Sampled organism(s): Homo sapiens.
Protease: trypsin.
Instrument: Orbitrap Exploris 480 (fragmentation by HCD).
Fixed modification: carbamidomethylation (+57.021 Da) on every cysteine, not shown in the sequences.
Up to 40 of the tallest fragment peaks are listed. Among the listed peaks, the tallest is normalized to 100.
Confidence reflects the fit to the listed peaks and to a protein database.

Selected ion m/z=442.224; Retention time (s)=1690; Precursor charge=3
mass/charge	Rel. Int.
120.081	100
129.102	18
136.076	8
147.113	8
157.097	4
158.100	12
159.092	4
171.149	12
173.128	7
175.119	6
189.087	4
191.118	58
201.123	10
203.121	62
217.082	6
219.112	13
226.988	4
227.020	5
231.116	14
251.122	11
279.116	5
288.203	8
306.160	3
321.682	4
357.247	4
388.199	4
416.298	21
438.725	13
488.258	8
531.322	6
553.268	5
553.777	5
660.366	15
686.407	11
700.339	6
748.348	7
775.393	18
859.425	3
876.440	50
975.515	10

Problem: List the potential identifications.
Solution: AFMVTDEDIRK
Probability: 0.99
Could also be: none found

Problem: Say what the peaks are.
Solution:
120.081 → imm(F)
203.121 → internal-MV-CO
191.118 → a2
876.440 → y7
416.298 → y3
129.102 → y1-H2O
775.393 → y6
660.366 → y5
231.116 → internal-MV
438.725 → y7++
219.112 → b2
251.122 → internal-FM-CO
975.515 → y8
201.123 → internal-VT
147.113 → y1
488.258 → y8++
173.128 → internal-VT-CO
531.322 → y4
217.082 → internal-TD
279.116 → internal-FM
553.777 → y9++
189.087 → internal-TD-CO
388.199 → y6++
321.682 → y5-H2O++
859.425 → y7-NH3